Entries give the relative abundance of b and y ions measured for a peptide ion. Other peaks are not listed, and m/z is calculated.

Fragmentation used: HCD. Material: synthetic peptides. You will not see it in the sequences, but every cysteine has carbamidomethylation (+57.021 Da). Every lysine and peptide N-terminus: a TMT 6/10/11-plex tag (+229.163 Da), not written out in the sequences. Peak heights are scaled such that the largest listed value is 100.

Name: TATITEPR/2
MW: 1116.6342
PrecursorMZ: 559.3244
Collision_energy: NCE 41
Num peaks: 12
175.119 41 y1
272.172 100 y2
331.218 13 b1
402.255 11 b2
502.262 4 y4
503.303 35 b3
615.346 2 y5
616.387 22 b4
716.394 5 y6
717.434 24 b5
787.431 13 y7
846.477 20 b6

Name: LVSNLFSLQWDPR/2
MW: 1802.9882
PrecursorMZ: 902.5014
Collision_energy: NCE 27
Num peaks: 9
175.119 3 y1
272.172 100 y2
343.254 4 b1
442.323 4 b2
643.398 1 b4
756.482 3 b5
990.582 1 b7
1231.725 1 b9
1532.831 12 b11

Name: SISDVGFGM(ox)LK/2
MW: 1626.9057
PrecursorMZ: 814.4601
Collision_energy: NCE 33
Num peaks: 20
317.202 41 b1
376.276 51 y1
430.286 32 b2
489.360 19 y2
517.318 14 b3
632.345 100 b4
636.395 3 y3
693.417 9 y4
731.414 28 b5
788.435 18 b6
840.485 3 y5
897.507 11 y6
935.504 11 b7
992.525 7 b8
996.575 12 y7
1111.602 3 y8
1139.560 4 b9
1198.634 6 y9
1252.645 3 b10
1311.718 2 y10

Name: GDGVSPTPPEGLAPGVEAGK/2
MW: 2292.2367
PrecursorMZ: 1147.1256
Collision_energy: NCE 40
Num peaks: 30
287.192 5 b1
376.276 15 y1
402.219 42 b2
433.297 25 y2
459.240 26 b3
504.334 30 y3
558.308 48 b4
633.377 19 y4
645.341 54 b5
677.382 2 y12(2+)
725.909 25 y13(2+)
732.445 6 y5
742.393 6 b6
789.467 7 y6
843.441 38 b7
886.520 100 y7
940.494 2 b8
957.557 23 y8
1070.641 3 y9
1127.662 11 y10
1166.589 4 b10
1223.611 5 b11
1256.705 2 y11
1336.695 6 b12
1353.758 8 y12
1407.732 7 b13
1450.810 22 y13
1551.858 1 y14
1648.911 2 y15
1735.943 1 y16

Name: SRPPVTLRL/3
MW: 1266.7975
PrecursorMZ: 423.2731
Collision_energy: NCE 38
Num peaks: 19
132.102 13 y1
237.155 74 b2(2+)
285.682 3 b3(2+)
288.203 18 y2
317.202 13 b1
349.732 11 y6(2+)
383.742 21 b5(2+)
398.258 26 y7(2+)
401.287 16 y3
434.266 71 b6(2+)
473.303 18 b2
476.309 8 y8(2+)
490.808 32 b7(2+)
502.335 100 y4
570.356 5 b3
601.403 37 y5
698.456 68 y6
795.509 55 y7
867.525 5 b6

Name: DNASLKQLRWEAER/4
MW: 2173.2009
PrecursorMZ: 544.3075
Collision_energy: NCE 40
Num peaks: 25
175.119 100 y1
304.162 4 y2
345.197 24 b1
375.199 31 y3
423.714 4 y6(2+)
459.240 26 b2
480.257 4 y7(2+)
495.637 13 b9(3+)
504.241 15 y4
519.974 2 y10(3+)
530.277 19 b3
548.984 6 y11(3+)
557.663 2 b10(3+)
572.663 4 y12(3+)
600.677 22 b11(3+)
608.359 19 b7(2+)
610.678 22 y13(3+)
617.309 22 b4
624.356 9 b12(3+)
664.901 6 b8(2+)
667.370 28 b13(3+)
690.321 24 y5
730.393 4 b5
822.973 4 y11(2+)
858.491 2 y12(2+)

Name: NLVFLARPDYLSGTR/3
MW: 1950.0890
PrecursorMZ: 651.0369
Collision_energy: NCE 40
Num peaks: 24
175.119 100 y1
276.167 4 y2
333.188 5 y3
344.213 44 b1
420.220 11 y4
454.727 5 y8(2+)
457.297 58 b2
522.332 19 b7(2+)
533.304 13 y5
556.366 75 b3
628.372 81 b9(2+)
696.367 96 y6
698.373 14 y12(2+)
703.434 75 b4
709.903 20 b10(2+)
747.907 9 y13(2+)
766.445 13 b11(2+)
804.449 12 y14(2+)
809.961 9 b12(2+)
811.394 19 y7
816.518 22 b5
887.555 13 b6
888.996 15 b14(2+)
908.447 81 y8

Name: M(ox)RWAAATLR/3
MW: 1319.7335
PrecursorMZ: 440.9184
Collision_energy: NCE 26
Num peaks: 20
175.119 100 y1
230.648 2 y4(2+)
266.166 3 y5(2+)
267.157 43 b2(2+)
288.203 7 y2
360.197 5 b3(2+)
377.206 2 b1
389.251 21 y3
395.715 7 b4(2+)
431.234 5 b5(2+)
460.288 52 y4
466.752 11 b6(2+)
472.775 20 y8(2+)
517.276 60 b7(2+)
531.325 68 y5
533.307 8 b2
573.818 43 b8(2+)
602.362 34 y6
788.441 32 y7
1033.545 4 b7